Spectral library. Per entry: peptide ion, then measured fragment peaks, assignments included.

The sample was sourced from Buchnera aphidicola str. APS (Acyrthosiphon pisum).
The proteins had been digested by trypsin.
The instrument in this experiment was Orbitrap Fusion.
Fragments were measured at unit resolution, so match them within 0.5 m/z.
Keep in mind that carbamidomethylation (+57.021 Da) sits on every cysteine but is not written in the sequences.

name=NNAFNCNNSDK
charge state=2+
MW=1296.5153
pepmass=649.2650
m/z (Th)	INTENSITY %	ion
120.05	20	Imm-F
129.14	13	y1-H2O
184.14	27
195.14	15
201.20	11	a2
212.09	36	b2-NH3
229.21	69	b2
237.17	10
262.16	15	y2
266.06	12
283.19	26	b3-NH3
300.11	51	b3
463.18	16	y4
548.98	14
558.19	16
577.17	42	y5
578.11	15	y5 M+1
583.37	11
585.06	11
589.03	10
591.56	12
594.52	17
598.07	10
603.59	11
613.72	13
616.64	14
631.51	14
632.48	21
640.71	13
678.54	23
695.67	18
704.45	28
705.53	12
720.46	10
731.01	13
737.14	76
743.61	33
754.81	11
766.97	12
803.94	12
834.42	16
839.21	34
851.44	63	y7
865.08	13
876.77	10
909.99	13
926.01	40
953.68	46
981.43	13	y8-NH3
998.47	58	y8
999.40	15	y8 M+1
1002.56	11
1014.24	77
1021.26	100
1050.06	55
1058.01	30
1060.72	11
1061.74	37
1069.52	42	y9
1208.82	17
1212.54	26
1254.16	21
1255.28	33
1300.01	38
END
Reliability: 99%

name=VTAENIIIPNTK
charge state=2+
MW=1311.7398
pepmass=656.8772
m/z (Th)	INTENSITY %	ion
120.07	15
129.06	27	y1-H2O
130.08	15
136.09	15
143.15	14
147.08	13	y1
159.14	8
169.11	8
171.18	13
173.15	29	a2
175.24	12
183.14	24	b2-H2O
185.11	26
186.14	9
197.17	14
200.12	14
201.15	32	b2
213.25	10
215.25	10
223.20	8
227.21	7
228.17	8
229.18	8
240.17	8
243.19	7
244.08	10
248.22	8	y2
249.24	8
251.21	10
254.19	14	b3-H2O
313.20	14
315.22	12
341.24	8
362.22	8	y3
385.28	7
400.07	10	y7^2+
401.22	10	b4
406.17	7
415.35	34
425.85	8
442.28	13	y4-NH3
456.39	11
459.28	100	y4
460.29	31	y4 M+1
498.20	9	b5-NH3
515.51	7
529.37	8
572.46	19	y5
573.43	9	y5 M+1
574.52	7
583.44	8
617.67	8
618.35	7
619.33	10
624.89	7
628.42	8	b6
685.47	30	y6
686.55	9	y6 M+1
798.58	20	y7
799.54	9	y7 M+1
815.72	7
829.50	19
912.56	13	y8
1041.64	8	y9
END
Reliability: 99%

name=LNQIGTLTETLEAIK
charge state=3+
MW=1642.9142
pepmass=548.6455
m/z (Th)	INTENSITY %	ion
111.07	26
115.11	27
123.09	60
125.15	29
137.11	26
139.05	42
147.03	51	y1
153.06	32
169.02	64
171.14	38
183.08	42
185.06	38
187.15	29
197.14	27
199.08	31
203.17	33
209.12	39
211.17	29	b2-NH3
213.03	39
215.24	43
227.10	29
228.21	50	b2
231.12	34
240.94	42
243.15	51
245.12	29
251.16	38
254.23	37
269.10	62
279.11	31
283.31	33
285.19	26
286.88	30
287.98	27
293.14	43
298.17	27
305.14	30
307.10	32
311.21	37
314.16	39
319.16	28
331.24	37	y3
339.13	27	b3-NH3
351.16	26
355.38	31
356.23	66	b3
383.27	27
407.21	27
415.25	26
460.40	37	y4
469.21	30	b4
477.29	26
495.28	37
513.33	30
530.35	53
531.24	51
573.36	40	y5
592.27	26
627.09	34
674.40	100	y6
675.47	26	y6 M+1
803.54	86	y7
904.56	55	y8
905.64	31	y8 M+1
END
Reliability: 99%

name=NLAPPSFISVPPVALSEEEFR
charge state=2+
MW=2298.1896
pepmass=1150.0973
m/z (Th)	INTENSITY %	ion
120.17	3	Imm-F
175.08	5	y1
185.20	5
200.23	5	a2
204.12	3
211.14	3	b2-NH3
228.12	10	b2
281.12	2	b3-H2O
282.11	7	b3-NH3
299.15	5	b3
310.12	2
314.07	2
372.29	3
411.26	7
417.20	3
429.31	13
445.25	2
451.37	3	y3
455.22	2
470.24	2
480.30	2
490.39	2
498.35	3
514.19	6
542.28	13
543.31	5
565.59	3
595.36	2
601.54	3
611.30	6
613.38	4
629.35	8
637.29	4
655.79	3
682.41	3
700.47	6
701.84	3
707.21	3
710.43	10	b7-NH3
711.41	3	b7-NH3 M+1
727.44	6	b7
728.47	10
769.62	2
799.45	3
844.69	4
924.78	2
971.89	2
976.36	2
980.62	4	y8
992.01	4
998.66	3	a10
1001.27	100	y18^2+
1002.03	18
1009.70	3	b10-NH3
1026.65	4	b10
1027.68	4
1176.84	3
1273.71	51	y11
1274.77	31	y11 M+1
1275.75	3
1372.85	4
1418.83	2
1459.82	6	y13
1460.79	2	y13 M+1
END
Reliability: 99%

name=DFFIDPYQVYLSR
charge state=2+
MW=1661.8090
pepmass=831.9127
m/z (Th)	INTENSITY %	ion
120.13	77	Imm-F
129.13	14
136.11	23	Imm-Y
147.13	12
157.01	11
169.13	11
171.16	11
183.17	16
195.00	11
198.18	13
199.17	12
213.10	13
225.11	14
227.11	14
233.09	16
235.12	58	a2
241.20	13
262.37	13
263.10	48	b2
270.20	14
285.15	12
289.07	11
307.38	12
347.03	12
352.97	11
373.21	21
374.12	14
375.32	18	y3
376.27	12
381.19	12
383.27	23	y6^2+
389.26	12
409.80	19
410.45	11
413.26	11
428.86	13
444.39	11
445.27	11
455.32	11
487.14	11
504.40	16
528.30	11
537.30	11
538.54	18	y4
593.26	11
632.54	13
637.23	17	y5
659.29	11
688.18	11
712.45	11
716.32	14
765.44	14	y6
782.07	15
813.46	13
897.73	15
898.50	18	b7
962.67	14
963.73	11
986.60	23
1025.55	100	y8
1026.60	29
1140.58	45	y9
1141.70	11	y9 M+1
1160.72	11
END
Reliability: 99%

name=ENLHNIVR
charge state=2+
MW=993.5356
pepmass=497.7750
m/z (Th)	INTENSITY %	ion
110.19	21	Imm-H
129.15	20
136.15	23
175.11	45	y1
199.12	10
200.15	15
226.09	35	b2-H2O
244.08	34	b2
249.24	17
251.16	10	y4^2+
252.15	10
257.19	12	y2-NH3
274.27	15	y2
311.19	9
319.67	44	y5^2+
365.19	11
376.38	30	y6^2+
387.32	25	y3
433.33	15	y7^2+
438.74	10
448.20	15
466.26	9
476.32	12	b4-H2O
480.40	39
484.47	10
488.96	91	p-H2O^2+
489.96	10
494.42	13	b4
501.37	100	y4
502.37	22	y4 M+1
546.90	9
558.82	10
575.21	9
590.30	12	b5-H2O
595.89	8
605.87	11
611.30	9
616.16	9
617.03	19
621.44	17	y5-NH3
628.41	12
629.42	11
638.46	92	y5
639.38	19	y5 M+1
648.60	13
669.12	10
670.19	21
707.41	9
710.43	11
718.46	18
741.09	26
742.04	14
751.52	30	y6
752.39	9	y6 M+1
758.56	10
761.03	11
774.16	41
784.03	25
802.62	12
836.95	19
865.75	9
866.66	12
876.60	13
898.26	9
END
Reliability: 99%